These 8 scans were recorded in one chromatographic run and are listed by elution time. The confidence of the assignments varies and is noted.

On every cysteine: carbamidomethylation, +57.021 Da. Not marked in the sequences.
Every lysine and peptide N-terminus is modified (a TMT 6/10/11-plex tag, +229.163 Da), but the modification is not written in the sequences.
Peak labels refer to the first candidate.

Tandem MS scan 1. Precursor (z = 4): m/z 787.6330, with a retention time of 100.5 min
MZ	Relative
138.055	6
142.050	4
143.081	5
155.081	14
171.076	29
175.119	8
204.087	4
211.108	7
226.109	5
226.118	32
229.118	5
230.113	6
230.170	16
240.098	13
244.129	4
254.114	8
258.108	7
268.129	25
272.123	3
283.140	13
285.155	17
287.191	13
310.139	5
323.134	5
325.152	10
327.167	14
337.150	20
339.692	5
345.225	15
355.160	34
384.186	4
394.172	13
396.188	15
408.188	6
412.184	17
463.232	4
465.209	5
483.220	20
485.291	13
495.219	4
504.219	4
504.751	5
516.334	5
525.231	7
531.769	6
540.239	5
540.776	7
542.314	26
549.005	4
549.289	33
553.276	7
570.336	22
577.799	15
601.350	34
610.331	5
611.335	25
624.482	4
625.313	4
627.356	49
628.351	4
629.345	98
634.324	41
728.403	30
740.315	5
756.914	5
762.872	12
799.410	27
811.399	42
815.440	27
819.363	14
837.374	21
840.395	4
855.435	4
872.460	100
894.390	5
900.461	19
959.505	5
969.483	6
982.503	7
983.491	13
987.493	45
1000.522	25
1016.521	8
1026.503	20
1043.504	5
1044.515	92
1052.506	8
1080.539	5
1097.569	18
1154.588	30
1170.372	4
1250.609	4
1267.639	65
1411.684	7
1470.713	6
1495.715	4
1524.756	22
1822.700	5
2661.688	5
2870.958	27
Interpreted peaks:
175.119	y1 +R
345.225	y3 +GI
570.336	y5 +PQ
627.356	y6 +G
728.403	y7 +T
815.440	y8 +S
872.460	y9 +G
1000.522	y10 +Q
1097.569	y11 +P
549.289	y11++
1154.588	y12 +G
577.799	y12++
1267.639	y13 +P(ox)
634.324	y13++
1411.684	y15 +GS
762.872	y16++ +P(ox)
811.399	y17++ +P
1052.506	y23++
287.191	b1 +G
485.291	b3 +PT
542.314	b4 +G
629.345	b5 +S
799.410	b7 +P(ox)G
900.461	b8 +T
987.493	b9 +S
1044.515	b10 +G
610.331	y6-NH3
855.435	y9-NH3
982.503	y10-H2O
983.491	y10-NH3
1080.539	y11-NH3
540.776	y11-NH3++
1250.609	y13-NH3
625.313	y13-H2O++
1043.504	y23-H2O++
611.335	b5-H2O
969.483	b9-H2O
1026.503	b10-H2O
601.350	a5
959.505	a9
1016.521	a10
143.081	int P(ox)G-CO
155.081	int GP
171.076	int P(ox)G
211.108	int PP(ox)
226.118	int PQ
240.098	int GSP(ox)-H2O
254.114	int P(ox)GT-H2O
258.108	int GSP(ox)
268.129	int GPP(ox)
272.123	int P(ox)GT
283.140	int GPQ
325.152	int GPP(ox)G
355.160	int SGPP(ox)
384.186	int TGPQ
396.188	int P(ox)GPQ
483.220	int PP(ox)GSAG
525.231	int PP(ox)GSP(ox)G
540.239	int P(ox)GPQGS
230.170	whole tag
Interpretation: GPTGSP(ox)GTSGPP(ox)GSAGPP(ox)GSP(ox)GPQGSTGPQGIR (favoured)

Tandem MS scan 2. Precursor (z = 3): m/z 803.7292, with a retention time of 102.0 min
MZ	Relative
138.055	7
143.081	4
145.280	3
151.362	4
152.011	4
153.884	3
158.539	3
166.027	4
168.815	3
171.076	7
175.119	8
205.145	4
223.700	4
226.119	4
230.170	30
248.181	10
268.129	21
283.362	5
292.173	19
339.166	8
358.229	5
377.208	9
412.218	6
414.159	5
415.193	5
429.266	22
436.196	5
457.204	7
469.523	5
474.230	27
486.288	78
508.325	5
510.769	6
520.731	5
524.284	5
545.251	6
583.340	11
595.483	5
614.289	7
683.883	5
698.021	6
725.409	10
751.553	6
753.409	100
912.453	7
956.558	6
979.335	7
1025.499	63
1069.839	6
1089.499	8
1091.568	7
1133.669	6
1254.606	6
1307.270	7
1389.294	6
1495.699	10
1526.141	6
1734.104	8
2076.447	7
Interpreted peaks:
175.119	y1 +R
474.230	y4 +P(ox)GE
1089.499	y10
545.251	y10++
358.229	b2 +GA
429.266	b3 +A
486.288	b4 +G
583.340	b5 +P
753.409	b7 +P(ox)G
1091.568	b11
457.204	y4-NH3
614.289	y6-CH4SO
912.453	y9-CH4SO
1025.499	y10-CH4SO
1254.606	y13-CH4SO
725.409	a7
143.081	int AA
171.076	int P(ox)G
226.119	int AGP
268.129	int GPP(ox)
339.166	int AGPP(ox)
412.218	int P(ox)GLQ
230.170	whole tag
Interpretation: GAAGPP(ox)GPP(ox)GAAGTP(ox)GLQGM(ox)P(ox)GER (outside chance)

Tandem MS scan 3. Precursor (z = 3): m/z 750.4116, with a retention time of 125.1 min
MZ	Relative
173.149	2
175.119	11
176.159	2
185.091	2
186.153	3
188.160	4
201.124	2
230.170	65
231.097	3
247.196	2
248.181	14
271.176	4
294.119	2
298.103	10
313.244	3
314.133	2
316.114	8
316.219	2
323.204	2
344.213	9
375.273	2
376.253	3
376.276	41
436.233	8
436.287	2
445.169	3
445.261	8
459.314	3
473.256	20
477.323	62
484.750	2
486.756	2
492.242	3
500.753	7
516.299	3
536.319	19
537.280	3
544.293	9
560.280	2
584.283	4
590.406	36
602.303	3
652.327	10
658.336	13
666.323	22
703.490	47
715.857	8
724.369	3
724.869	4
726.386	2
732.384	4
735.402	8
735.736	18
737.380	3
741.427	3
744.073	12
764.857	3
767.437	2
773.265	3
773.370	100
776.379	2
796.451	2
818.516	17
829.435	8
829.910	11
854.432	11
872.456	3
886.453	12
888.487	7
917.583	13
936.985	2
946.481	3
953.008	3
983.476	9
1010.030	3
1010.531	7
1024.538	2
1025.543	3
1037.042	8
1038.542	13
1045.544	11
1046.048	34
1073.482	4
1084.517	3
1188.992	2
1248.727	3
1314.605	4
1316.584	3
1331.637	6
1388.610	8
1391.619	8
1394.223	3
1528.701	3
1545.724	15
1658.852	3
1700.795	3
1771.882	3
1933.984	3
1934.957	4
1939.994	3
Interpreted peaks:
376.276	y1 +K
477.323	y2 +T
590.406	y3 +L
703.490	y4 +L
818.516	y5 +D
917.583	y6 +V
1248.727	y9 +TTE
767.437	y11++ +RE
888.487	y14++ +ANG
953.008	y15++ +E
344.213	b1 +N
473.256	b2 +E
544.293	b3 +A
658.336	b4 +N
436.233	b6++ +GR
500.753	b7++ +E
1331.637	b10 +TTE
666.323	b10++
715.857	b11++ +V
1545.724	b12 +D
773.370	b12++
829.910	b13++ +L
886.453	b14++ +L
936.985	b15++ +T
459.314	y2-H2O
854.432	b6-NH3
983.476	b7-NH3
492.242	b7-NH3++
1084.517	b8-NH3
1314.605	b10-NH3
1528.701	b12-NH3
764.857	b12-NH3++
316.219	a1
445.261	a2
516.299	a3
744.073	precursor-H2O+++
231.097	int ET
230.170	whole tag
Interpretation: NEANGRETTEVDLLTK as its M+1 isotope (secure)

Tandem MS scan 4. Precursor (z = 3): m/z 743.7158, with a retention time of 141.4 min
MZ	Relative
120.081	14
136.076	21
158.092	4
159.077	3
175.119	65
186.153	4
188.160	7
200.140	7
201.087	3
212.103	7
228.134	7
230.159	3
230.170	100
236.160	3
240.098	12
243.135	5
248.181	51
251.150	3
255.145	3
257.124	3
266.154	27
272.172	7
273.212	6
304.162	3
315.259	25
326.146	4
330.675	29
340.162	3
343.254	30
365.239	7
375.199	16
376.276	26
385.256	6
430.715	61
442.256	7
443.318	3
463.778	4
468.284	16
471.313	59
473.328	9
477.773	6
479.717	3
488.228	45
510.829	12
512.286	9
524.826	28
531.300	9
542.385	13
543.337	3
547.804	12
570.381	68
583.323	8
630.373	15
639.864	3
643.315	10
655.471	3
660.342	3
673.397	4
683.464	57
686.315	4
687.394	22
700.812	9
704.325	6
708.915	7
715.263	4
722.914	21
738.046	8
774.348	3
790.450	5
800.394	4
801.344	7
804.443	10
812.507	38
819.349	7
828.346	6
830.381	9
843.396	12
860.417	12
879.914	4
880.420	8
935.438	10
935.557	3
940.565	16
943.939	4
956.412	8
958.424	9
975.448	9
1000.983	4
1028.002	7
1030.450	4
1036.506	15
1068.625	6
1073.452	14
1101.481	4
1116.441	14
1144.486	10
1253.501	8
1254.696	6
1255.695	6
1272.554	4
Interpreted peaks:
175.119	y1 +R
304.162	y2 +E
375.199	y3 +A
531.300	y4 +R
266.154	y4++
660.342	y5 +E
330.675	y5++
860.417	y7 +AE
430.715	y7++
975.448	y8 +D
488.228	y8++
830.381	y14++
879.914	y15++ +V
943.939	y16++ +Q
343.254	b1 +I
471.313	b2 +Q
570.381	b3 +V
683.464	b4 +L
812.507	b5 +Q(deam)
940.565	b6 +Q
1068.625	b7 +Q
1254.696	b9 +AD
158.092	y1-NH3
643.315	y5-NH3
843.396	y7-NH3
958.424	y8-NH3
479.717	y8-NH3++
1073.452	y9-NH3
1144.486	y10-NH3
1272.554	y11-NH3
700.812	y12-NH3++
935.438	y16-NH3++
315.259	a1
443.318	a2
542.385	a3
655.471	a4
738.046	precursor-NH3+++
200.140	int QV-CO
201.087	int AE
228.134	int QV
243.135	int LQ(deam)
257.124	int QQ
230.170	whole tag
880.420	y15++ iso1
1255.695	b9 iso1
Interpretation: IQVLQ(deam)QQADDAEERAER (secure)

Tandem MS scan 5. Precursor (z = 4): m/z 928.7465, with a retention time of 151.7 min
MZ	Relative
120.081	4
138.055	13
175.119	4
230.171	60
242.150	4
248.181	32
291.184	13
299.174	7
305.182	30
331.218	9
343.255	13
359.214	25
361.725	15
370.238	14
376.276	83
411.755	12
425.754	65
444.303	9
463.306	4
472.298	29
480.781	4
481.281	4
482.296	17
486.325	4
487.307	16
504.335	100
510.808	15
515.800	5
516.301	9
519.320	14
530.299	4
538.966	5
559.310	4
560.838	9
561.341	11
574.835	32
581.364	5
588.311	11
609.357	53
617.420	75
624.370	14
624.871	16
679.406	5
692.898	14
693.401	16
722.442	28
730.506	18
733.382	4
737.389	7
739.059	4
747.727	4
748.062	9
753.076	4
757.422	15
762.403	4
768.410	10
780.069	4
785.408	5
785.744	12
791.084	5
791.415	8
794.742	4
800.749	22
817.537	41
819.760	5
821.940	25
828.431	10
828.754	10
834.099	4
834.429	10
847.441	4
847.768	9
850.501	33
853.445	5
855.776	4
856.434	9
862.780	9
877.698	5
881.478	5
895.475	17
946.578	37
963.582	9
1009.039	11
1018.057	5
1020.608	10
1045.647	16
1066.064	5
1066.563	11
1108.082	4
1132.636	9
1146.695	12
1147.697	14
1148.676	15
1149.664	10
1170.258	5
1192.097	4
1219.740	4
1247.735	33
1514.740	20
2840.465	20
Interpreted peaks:
376.276	y1 +K
504.335	y2 +Q
617.420	y3 +I
730.506	y4 +L
817.537	y5 +S
946.578	y6 +E
1045.647	y7 +V
1146.695	y8 +T
359.214	b1 +E
472.298	b2 +I
609.357	b3 +H
305.182	b3++
722.442	b4 +L
361.725	b4++
850.501	b5 +Q
425.754	b5++
963.582	b6 +I
482.296	b6++
1020.608	b7 +G
510.808	b7++
574.835	b8++ +Q
1247.735	b9 +V
624.370	b9++
692.898	b10++ +H
757.422	b11++ +E
821.940	b12++ +E
895.475	b13++ +F
1009.039	b15++ +IN
1066.064	b16++ +N
486.325	y2-H2O
487.307	y2-NH3
331.218	a1
444.303	a2
581.364	a3
1219.740	a9
242.150	int LQ
299.174	int QIG
120.081	imm(F)
230.171	whole tag
624.871	b9++ iso1
693.401	b10++ iso1
1066.563	b16++ iso1
1147.697	y8 iso1
Interpretation: EIHLQIGQVHEEFINNM(ox)ANTTVESLIQK as its M+2 isotope (probable)

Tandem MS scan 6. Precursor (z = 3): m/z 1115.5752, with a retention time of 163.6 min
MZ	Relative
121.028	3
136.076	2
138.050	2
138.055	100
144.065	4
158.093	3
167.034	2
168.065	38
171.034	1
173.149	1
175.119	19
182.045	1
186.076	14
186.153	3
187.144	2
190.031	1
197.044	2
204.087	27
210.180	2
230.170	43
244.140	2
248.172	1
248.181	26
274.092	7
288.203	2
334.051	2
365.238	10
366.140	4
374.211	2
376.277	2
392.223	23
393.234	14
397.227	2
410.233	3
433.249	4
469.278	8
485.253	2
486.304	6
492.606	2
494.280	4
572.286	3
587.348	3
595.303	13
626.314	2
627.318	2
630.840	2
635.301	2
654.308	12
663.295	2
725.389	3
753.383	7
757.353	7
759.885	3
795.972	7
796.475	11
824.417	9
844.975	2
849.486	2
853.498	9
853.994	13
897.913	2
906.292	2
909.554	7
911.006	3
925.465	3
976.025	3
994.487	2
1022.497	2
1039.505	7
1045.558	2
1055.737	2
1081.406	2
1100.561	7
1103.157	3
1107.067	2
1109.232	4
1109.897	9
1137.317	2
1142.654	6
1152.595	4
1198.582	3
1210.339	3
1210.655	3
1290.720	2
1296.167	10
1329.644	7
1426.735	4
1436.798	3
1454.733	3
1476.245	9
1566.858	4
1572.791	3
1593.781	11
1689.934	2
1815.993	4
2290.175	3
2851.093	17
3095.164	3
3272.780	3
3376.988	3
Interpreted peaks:
175.119	y1 +R
288.203	y2 +I
486.304	y4 +PT
587.348	y5 +T
849.486	y7 +YV
1436.798	y12
853.498	y14++ +RI
911.006	y15++ +D
1152.595	y20++
1296.167	y23++ +ATN(deam)
1476.245	y26++ +TCV
393.234	b1 +Y
494.280	b2 +T
654.308	b3 +C
753.383	b4 +V
824.417	b5 +A
925.465	b6 +T
897.913	b14++
1198.582	b19++
1329.644	b21++ +VY
158.093	y1-NH3
469.278	y4-NH3
1045.558	y9-NH3
844.975	y14-NH3++
1022.497	b7-H2O
365.238	a1
626.314	a3
725.389	a4
1109.232	precursor-H2O+++
136.076	imm(Y)
230.170	whole tag
627.318	a3 iso1
853.994	y14++ iso1
Interpretation: YTCVATN(deam)PAGEEDRIFNLNVYVTPTIR as its M+1 isotope (outside chance) or YTCVATNPAGEEDRIFNLNVYVTPTIR as its M+2 isotope (outside chance) or YTCVATNPAGEEDRIFN(deam)LNVYVTPTIR as its M+1 isotope (outside chance) or YTCVATNPAGEEDRIFNLN(deam)VYVTPTIR as its M+1 isotope (outside chance)
The extra dalton could be deamidation or an isotope peak.

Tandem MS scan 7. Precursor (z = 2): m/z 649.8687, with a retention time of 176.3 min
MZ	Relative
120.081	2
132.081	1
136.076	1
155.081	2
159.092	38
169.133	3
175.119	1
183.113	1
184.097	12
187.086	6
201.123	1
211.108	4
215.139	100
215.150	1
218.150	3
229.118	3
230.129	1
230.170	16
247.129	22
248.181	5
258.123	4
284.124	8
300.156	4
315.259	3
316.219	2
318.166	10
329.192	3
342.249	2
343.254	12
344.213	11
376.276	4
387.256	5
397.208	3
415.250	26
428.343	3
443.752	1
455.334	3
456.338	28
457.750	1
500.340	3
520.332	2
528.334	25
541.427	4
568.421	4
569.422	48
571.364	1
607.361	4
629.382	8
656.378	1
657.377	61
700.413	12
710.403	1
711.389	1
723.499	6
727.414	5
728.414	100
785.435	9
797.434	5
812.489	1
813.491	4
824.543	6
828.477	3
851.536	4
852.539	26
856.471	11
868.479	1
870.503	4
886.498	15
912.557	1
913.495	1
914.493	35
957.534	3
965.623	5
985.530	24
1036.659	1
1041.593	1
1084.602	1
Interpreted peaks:
215.139	y2 +PV
344.213	b1 +N
415.250	b2 +A
528.334	b3 +L
657.377	b4 +E
728.414	b5 +A
914.493	b6 +W
985.530	b7 +A
1084.602	b8 +V
710.403	b5-H2O
711.389	b5-NH3
316.219	a1
387.256	a2
500.340	a3
629.382	a4
886.498	a6
957.534	a7
230.129	int AW-CO
258.123	int AW
159.092	imm(W)
230.170	whole tag
Interpretation: NALEAWAVPV (secure)

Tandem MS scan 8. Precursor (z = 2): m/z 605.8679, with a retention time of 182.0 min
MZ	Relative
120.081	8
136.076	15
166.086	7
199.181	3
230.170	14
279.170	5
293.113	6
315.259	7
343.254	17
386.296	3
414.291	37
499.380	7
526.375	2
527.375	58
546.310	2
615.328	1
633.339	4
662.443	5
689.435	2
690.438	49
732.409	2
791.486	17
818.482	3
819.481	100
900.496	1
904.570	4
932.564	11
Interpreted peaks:
166.086	y1 +F
279.170	y2 +L
343.254	b1 +I
414.291	b2 +A
527.375	b3 +I
690.438	b4 +Y
819.481	b5 +E
932.564	b6 +L
315.259	a1
386.296	a2
499.380	a3
662.443	a4
791.486	a5
904.570	a6
293.113	int YE
120.081	imm(F)
136.076	imm(Y)
230.170	whole tag
Interpretation: IAIYELLF (secure)

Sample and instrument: Material from Homo sapiens was analysed. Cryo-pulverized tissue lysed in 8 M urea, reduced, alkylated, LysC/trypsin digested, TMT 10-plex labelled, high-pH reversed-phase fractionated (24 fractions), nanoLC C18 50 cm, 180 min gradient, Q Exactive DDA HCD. Sample details: material: lung tissue; clinical group: never-smoker lung adenocarcinoma without EGFR or ALK alteration; extract: tryptic peptides, high-pH reversed-phase fraction, global proteome; fraction: 23. Digestion enzyme: trypsin. Which instrument and fragmentation? Q Exactive and HCD.